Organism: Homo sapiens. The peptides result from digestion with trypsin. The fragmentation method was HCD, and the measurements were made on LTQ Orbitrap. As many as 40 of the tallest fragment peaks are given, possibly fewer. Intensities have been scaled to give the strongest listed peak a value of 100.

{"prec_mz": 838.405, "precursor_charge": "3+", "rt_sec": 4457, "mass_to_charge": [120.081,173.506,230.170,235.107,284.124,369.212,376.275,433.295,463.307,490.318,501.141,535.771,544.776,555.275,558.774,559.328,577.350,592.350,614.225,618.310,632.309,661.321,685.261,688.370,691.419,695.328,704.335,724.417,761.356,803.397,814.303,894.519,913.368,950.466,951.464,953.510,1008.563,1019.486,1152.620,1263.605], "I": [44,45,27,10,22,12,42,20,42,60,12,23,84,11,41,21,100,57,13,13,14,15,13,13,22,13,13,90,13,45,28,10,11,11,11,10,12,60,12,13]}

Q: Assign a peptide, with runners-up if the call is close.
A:
1. [TMT6plex]-LTDEDFS[Phospho]PFGSGGGLFSGGK[TMT6plex] (very strong, 99%)

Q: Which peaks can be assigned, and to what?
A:
y1	376.275
y2	433.295
y3	490.318
y4	577.350
y5	724.417
y7	894.519
y9	1008.563
y11	1152.620
b3	559.328
b4	688.370
b5	803.397
b6	950.466
b7-98	1019.486
b9-98	1263.605
internal FS	235.107
Imm-F	120.081
whole tag	230.170
b6 isotope	951.464

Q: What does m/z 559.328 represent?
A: m/z 559.328 is due to b3, that is, the first 3 residues (LTD), charge 1+.

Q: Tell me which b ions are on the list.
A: b3, b4, b5 and b6.

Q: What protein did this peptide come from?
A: WASH complex subunit 2A (WASHC2A, Q641Q2), residues 346 to 365 (shared; other genes: 1).

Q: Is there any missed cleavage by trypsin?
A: None were missed.